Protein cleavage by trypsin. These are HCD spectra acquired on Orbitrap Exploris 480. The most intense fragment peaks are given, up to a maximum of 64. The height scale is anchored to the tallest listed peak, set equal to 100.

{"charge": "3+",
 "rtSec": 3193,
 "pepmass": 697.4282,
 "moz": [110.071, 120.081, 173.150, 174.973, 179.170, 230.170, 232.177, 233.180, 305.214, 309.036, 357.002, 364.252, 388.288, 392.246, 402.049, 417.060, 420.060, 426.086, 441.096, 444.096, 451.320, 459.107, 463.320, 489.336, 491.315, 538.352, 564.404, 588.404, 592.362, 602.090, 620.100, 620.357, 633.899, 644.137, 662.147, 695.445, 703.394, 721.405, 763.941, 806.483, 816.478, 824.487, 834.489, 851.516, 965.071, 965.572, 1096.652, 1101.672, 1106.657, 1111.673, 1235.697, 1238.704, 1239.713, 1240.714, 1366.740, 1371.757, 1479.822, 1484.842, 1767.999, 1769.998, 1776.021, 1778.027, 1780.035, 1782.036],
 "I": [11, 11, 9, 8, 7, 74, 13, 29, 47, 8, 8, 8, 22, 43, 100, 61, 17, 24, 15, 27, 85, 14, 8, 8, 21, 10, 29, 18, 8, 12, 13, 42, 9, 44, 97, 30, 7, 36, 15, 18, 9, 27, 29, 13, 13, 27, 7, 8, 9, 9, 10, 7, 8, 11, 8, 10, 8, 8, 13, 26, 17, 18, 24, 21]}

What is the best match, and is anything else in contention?
* (tmtpro)-SVETLK(tmtpro)EMIK(tmtpro) 0.99

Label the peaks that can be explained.
451.320 [y1] | 564.404 [y2] | 695.445 [y3] | 824.487 [y4] | 392.246 [b1] | 491.315 [b2] | 620.357 [b3] | 721.405 [b4] | 834.489 [b5] | 633.899 [b6 2+] | 763.941 [b8 2+] | 806.483 [y4-H2O] | 703.394 [b4-H2O] | 816.478 [b5-H2O] | 364.252 [a1] | 463.320 [a2] | 592.362 [a3] | 305.214 [cleaved tag]

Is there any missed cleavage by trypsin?
1, after K6.

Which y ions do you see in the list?
y1, y2, y3 and y4.

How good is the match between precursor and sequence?
The m/z calculates to 697.4286, so the error is -0.5 ppm.

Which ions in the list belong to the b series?
b1, b2, b3, b4, b5, b6 and b8.